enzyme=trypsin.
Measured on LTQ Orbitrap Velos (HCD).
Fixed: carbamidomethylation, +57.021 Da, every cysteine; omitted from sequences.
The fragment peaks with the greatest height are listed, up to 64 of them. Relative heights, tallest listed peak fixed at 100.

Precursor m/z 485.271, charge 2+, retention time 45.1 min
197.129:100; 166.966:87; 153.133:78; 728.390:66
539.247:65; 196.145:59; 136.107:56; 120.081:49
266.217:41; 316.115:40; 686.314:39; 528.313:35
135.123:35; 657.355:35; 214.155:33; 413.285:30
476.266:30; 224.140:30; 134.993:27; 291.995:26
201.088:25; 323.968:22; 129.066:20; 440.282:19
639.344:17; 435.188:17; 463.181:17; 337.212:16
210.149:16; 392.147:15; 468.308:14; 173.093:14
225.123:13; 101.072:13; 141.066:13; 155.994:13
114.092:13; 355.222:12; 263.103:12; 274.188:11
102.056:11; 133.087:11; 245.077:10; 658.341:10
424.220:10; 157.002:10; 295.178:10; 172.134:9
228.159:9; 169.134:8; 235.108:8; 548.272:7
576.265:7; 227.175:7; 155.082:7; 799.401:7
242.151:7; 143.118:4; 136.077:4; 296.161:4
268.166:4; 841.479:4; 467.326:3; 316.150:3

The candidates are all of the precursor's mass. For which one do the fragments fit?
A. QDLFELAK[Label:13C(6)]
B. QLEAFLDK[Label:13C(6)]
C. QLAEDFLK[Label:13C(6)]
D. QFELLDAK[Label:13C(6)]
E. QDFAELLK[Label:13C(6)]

Answer: C
Per candidate, the matched b and y ions number 2 for A, 5 for B, 8 for C, 2 for D and 3 for E.

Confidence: 99%
Marked peaks:
101.072 a1
102.056 imm(E)
120.081 imm(F)
135.123 y1-18
136.107 y1-17
153.133 y1
173.093 int(AE-28)
201.088 int(AE)
214.155 a2
224.140 b2-18
225.123 b2-17
235.108 int(DF-28)
242.151 b2
245.077 int(ED)
263.103 int(DF)
266.217 y2
295.178 b3-18
296.161 b3-17
316.115 int(AED)
392.147 int(EDF)
413.285 y3
424.220 b4-18
463.181 int(AEDF)
476.266 p-18^2+
528.313 y4
539.247 b5-18
639.344 y5-18
657.355 y5
686.314 b6-18
728.390 y6
799.401 b7-18
841.479 y7